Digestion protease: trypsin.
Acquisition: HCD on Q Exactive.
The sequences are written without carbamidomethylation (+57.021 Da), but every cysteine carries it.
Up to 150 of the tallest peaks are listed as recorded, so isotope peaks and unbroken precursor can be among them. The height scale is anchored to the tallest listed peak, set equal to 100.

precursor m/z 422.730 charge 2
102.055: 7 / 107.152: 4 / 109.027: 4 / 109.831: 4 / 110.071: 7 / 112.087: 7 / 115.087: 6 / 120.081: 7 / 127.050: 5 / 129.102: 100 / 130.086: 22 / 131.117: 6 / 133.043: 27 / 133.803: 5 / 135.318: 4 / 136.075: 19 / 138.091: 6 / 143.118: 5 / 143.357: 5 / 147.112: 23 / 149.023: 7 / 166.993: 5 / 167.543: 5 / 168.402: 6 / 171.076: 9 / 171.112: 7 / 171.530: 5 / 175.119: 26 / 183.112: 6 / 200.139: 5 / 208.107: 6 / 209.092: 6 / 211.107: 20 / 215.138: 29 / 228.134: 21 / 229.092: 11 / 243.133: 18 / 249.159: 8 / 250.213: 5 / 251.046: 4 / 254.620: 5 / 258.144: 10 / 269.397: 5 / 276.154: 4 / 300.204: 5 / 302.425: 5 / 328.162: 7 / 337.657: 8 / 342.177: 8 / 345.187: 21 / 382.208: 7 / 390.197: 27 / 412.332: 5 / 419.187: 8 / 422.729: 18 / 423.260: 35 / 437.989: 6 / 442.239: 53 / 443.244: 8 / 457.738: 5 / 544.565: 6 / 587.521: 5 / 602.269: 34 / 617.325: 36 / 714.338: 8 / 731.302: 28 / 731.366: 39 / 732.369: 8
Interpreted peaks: 102.055 imm. E; 129.102 y1-H2O; 130.086 y1-NH3; 147.112 y1; 200.139 a2; 211.107 b2-NH3; 228.134 b2; 258.144 y2-H2O; 276.154 y2; 342.177 b3; 390.197 y3; 422.729 precursor++; 617.325 y5; 714.338 y6-NH3; 731.366 y6; 732.369 y6 13C
Ranking:
  INNLNEK - 0.95
Modified residues: none | Chemical formula: C35H61N11O13 | Monoisotopic mass: 843.4450 Da | Share of listed intensity explained: 40% | Precursor neutral mass: 843.445 Da | Residues the ladder does not order: none